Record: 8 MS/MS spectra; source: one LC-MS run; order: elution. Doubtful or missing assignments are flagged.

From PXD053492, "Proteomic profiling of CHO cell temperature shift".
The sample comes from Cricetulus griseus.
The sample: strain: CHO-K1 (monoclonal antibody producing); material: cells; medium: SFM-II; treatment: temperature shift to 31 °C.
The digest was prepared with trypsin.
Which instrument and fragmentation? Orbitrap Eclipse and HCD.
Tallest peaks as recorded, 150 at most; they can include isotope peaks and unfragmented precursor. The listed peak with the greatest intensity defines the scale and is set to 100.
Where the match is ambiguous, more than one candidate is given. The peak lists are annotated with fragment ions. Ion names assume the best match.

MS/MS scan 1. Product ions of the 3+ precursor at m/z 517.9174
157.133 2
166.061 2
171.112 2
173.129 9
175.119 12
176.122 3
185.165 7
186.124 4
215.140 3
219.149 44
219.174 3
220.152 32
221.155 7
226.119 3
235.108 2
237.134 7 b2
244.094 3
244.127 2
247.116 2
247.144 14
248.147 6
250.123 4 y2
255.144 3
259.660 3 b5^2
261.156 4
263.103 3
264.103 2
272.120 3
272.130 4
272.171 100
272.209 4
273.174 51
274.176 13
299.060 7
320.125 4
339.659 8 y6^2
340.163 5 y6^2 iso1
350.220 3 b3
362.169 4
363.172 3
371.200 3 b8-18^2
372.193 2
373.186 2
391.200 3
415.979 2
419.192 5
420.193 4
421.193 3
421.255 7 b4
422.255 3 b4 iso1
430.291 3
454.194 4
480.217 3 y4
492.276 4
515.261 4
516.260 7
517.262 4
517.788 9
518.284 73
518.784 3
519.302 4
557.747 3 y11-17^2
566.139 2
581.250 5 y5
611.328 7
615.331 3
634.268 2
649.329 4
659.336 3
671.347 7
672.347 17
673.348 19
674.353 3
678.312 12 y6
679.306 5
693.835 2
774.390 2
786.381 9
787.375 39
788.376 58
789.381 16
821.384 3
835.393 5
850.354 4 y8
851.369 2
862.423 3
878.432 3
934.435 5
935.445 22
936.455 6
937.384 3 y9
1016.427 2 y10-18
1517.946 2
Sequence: VHLAPPSGDPTTECK
Confidence in the match: fairly high, 90%
Precursor mass error: -6.1 ppm
Share of listed intensity explained: 9%
Bond coverage: 10 of 14
Source protein: 14 kDa phosphohistidine phosphatase (Phpt1, G3IHB0)
Taxon: Cricetulus griseus

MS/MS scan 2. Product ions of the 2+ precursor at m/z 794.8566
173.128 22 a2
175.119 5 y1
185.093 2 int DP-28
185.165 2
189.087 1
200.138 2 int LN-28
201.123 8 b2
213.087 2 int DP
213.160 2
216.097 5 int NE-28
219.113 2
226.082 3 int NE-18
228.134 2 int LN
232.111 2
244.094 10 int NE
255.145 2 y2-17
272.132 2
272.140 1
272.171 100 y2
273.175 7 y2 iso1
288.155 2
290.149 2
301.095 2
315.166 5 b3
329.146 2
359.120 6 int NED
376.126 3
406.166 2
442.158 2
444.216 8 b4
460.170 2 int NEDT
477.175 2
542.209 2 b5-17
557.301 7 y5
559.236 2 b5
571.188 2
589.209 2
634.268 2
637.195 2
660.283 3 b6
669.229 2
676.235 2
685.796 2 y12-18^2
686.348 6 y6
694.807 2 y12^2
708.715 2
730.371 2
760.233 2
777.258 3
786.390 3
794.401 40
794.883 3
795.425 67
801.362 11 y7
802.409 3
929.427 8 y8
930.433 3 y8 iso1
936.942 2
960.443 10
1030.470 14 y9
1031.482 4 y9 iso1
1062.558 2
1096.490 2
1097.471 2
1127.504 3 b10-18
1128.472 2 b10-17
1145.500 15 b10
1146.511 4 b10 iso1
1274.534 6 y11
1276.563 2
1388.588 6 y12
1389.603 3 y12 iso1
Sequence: SLNEDTQDELGDPR
Confidence in the match: high, 99%
Precursor mass error: -1.6 ppm
Share of listed intensity explained: 61%
Bond coverage: 11 of 13
Peptide ends: one end was not made by the enzyme

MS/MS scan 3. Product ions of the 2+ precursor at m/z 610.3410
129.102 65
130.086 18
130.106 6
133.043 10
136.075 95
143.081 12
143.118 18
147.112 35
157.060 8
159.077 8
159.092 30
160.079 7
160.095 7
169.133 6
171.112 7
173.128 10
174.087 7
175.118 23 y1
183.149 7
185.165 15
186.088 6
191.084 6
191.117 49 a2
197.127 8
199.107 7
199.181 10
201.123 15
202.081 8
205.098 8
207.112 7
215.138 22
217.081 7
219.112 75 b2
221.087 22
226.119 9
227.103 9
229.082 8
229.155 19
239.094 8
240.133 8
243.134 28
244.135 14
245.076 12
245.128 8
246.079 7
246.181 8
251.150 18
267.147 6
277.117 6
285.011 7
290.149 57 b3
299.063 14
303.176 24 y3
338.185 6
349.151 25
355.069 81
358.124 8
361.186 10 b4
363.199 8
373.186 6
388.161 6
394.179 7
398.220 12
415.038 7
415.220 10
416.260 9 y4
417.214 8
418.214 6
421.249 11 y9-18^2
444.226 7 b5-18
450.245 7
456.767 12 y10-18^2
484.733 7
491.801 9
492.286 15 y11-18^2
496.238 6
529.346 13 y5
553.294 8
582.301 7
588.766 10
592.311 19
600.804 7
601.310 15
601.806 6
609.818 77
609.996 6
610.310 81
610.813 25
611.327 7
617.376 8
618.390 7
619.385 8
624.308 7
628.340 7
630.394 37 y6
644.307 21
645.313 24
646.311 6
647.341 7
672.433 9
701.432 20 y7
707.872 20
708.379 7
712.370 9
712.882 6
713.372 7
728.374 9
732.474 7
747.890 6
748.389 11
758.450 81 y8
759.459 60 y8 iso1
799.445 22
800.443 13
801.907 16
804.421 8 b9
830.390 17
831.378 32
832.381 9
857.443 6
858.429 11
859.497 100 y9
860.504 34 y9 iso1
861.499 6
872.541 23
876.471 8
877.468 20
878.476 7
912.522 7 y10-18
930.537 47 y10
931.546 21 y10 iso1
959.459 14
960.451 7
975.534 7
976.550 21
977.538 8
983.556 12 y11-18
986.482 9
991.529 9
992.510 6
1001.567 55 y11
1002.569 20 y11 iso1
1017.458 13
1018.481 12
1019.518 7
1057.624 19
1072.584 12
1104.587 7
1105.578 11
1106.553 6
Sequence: FAAATGATLIAGR
Confidence in the match: medium, 75%

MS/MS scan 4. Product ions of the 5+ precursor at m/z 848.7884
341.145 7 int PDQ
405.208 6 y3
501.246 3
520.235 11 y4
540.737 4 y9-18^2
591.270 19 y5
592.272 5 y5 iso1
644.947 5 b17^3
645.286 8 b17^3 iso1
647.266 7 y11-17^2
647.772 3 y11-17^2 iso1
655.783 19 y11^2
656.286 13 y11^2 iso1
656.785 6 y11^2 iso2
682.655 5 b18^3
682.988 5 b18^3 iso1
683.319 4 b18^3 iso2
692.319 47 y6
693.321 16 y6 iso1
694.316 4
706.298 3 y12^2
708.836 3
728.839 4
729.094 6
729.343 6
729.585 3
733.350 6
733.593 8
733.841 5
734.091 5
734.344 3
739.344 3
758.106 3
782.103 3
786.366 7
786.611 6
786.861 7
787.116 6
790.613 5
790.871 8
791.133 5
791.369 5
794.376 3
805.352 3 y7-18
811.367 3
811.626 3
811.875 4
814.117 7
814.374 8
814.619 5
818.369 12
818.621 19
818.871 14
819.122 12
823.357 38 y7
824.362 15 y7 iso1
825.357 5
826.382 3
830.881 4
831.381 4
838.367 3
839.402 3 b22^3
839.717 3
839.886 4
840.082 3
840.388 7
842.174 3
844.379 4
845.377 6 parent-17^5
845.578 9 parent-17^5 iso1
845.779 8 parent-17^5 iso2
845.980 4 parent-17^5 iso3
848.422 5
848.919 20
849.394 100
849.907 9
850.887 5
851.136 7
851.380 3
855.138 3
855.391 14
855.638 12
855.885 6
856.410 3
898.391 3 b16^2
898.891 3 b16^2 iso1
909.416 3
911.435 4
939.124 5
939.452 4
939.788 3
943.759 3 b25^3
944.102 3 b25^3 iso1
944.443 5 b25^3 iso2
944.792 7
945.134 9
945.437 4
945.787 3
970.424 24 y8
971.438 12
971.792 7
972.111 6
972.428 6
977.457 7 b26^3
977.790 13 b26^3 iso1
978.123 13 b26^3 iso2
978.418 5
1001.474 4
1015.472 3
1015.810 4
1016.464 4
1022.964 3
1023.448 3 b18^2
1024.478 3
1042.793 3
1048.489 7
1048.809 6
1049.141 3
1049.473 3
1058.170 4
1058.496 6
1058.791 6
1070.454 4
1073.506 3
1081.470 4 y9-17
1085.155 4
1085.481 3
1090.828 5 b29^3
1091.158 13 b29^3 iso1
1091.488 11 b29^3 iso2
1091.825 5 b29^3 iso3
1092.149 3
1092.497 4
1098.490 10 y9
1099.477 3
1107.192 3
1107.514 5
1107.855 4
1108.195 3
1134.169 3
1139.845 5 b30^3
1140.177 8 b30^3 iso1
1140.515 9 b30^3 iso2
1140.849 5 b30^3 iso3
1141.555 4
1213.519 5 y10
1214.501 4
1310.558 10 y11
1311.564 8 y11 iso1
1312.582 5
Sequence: KPS(ph)ELNGEASKSQEMVHLVNKEPSETPDQFMTADETR
Confidence in the match: low, 45%
Close rivals: KPSELNGEAS(ph)KSQEMVHLVNKEPSETPDQFMTADETR (very low, 20%); KPSELNGEASKS(ph)QEMVHLVNKEPSETPDQFMTADETR (very low, 10%)
The site of the modification is ambiguous.

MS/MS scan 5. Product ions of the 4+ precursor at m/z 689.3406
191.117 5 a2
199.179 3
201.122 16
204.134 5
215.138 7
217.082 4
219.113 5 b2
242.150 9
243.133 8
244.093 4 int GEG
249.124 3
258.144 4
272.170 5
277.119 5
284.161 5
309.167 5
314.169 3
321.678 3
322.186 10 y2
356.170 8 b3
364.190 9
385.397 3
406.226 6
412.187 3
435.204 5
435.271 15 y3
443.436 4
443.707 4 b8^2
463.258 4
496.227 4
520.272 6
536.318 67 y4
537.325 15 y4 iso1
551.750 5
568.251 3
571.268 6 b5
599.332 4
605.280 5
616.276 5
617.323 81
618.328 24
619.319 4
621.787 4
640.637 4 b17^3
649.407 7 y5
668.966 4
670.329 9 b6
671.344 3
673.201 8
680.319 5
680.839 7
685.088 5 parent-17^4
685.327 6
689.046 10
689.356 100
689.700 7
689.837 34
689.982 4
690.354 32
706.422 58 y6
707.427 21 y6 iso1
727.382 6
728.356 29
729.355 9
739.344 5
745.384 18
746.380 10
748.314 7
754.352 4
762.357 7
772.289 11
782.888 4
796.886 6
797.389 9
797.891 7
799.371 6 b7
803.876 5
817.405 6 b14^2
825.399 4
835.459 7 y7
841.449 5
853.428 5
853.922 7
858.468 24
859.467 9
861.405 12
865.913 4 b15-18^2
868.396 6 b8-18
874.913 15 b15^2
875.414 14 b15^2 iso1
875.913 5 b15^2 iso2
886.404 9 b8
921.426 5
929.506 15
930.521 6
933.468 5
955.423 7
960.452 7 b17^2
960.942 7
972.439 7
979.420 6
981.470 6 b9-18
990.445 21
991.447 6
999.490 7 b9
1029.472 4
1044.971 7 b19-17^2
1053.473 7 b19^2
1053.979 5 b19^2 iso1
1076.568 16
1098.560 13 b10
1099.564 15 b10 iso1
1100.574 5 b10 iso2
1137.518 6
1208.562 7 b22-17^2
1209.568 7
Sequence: FAHTNVESLVKEYDDNGEGITLFR
Confidence in the match: high, 99%
Precursor mass error: +1.3 ppm
Share of listed intensity explained: 33%
Bond coverage: 16 of 23

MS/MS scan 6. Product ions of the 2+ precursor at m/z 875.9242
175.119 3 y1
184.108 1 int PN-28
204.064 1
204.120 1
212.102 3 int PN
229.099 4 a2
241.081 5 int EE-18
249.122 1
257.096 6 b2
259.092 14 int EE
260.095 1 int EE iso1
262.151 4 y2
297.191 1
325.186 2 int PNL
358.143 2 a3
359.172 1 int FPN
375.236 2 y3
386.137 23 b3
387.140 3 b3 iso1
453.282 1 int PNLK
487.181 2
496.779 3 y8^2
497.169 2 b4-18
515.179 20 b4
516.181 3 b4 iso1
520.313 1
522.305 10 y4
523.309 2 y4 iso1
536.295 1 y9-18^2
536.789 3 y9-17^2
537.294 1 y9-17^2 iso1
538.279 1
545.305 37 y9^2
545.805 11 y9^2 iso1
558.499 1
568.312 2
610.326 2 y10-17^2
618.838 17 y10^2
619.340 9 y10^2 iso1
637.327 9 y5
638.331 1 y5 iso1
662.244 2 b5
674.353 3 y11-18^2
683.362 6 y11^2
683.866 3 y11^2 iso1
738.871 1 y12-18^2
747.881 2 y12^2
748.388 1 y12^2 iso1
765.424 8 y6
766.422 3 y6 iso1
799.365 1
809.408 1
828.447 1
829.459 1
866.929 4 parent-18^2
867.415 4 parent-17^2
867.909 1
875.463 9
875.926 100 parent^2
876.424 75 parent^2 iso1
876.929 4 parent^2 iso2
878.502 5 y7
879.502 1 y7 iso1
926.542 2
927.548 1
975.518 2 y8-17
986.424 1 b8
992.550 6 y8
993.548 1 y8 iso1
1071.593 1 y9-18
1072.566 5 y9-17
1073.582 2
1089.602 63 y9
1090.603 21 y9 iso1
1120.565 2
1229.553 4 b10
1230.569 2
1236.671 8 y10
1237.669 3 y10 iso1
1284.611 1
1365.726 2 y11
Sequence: C(pyrocam)LEEFPNLKDFISR
Confidence in the match: medium, 75%

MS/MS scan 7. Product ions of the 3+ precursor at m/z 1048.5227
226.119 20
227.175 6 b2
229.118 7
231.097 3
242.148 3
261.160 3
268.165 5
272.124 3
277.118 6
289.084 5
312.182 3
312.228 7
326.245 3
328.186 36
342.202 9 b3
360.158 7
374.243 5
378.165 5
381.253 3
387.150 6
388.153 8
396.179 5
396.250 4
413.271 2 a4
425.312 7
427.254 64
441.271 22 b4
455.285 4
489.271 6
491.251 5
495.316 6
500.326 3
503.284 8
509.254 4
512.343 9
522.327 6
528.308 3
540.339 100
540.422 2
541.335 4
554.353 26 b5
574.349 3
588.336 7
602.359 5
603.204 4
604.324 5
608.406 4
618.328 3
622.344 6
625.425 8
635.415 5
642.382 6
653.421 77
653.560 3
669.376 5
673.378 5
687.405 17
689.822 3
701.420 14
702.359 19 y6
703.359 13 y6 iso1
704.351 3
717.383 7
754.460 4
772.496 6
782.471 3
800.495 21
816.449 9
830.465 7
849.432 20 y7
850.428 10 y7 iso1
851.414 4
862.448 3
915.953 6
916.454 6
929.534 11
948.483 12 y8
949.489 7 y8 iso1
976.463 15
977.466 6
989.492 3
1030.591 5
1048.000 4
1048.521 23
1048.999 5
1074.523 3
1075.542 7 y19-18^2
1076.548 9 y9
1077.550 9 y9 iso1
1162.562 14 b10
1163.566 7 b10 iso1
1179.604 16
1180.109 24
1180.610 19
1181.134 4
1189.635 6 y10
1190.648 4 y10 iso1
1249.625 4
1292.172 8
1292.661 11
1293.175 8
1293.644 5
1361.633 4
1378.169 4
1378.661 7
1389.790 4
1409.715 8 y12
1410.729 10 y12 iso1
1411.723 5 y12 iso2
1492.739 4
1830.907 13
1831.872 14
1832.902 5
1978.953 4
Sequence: LLDVLC(cam)EMTSNTELLGYLQVFPGLMER picked at isotope +2
Confidence in the match: low, 60%
Close rivals: LLDVLC(cam)EMTSN(deam)TELLGYLQVFPGLMER picked at isotope +1 (very low, 30%)
Deamidation and a 13C precursor both add about 1 Da.

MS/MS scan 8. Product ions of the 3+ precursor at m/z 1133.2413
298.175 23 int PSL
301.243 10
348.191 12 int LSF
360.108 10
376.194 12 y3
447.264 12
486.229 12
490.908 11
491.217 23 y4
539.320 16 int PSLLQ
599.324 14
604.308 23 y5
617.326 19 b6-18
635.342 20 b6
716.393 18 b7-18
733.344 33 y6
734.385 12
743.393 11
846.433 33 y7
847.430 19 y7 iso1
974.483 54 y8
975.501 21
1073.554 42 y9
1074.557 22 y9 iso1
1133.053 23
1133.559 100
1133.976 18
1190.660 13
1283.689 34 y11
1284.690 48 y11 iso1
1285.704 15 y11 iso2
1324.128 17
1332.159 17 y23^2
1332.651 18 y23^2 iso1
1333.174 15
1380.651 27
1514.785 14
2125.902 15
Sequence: SSLSFLVPSLLQFTFSEDDPIVQIEIDNSR picked at isotope +1
Confidence in the match: fairly high, 90%
Share of listed intensity explained: 59%
Bond coverage: 10 of 29
Source protein: Nuclear pore complex protein Nup155 (Nup155, A0A8C2N6I4)
Taxon: Cricetulus griseus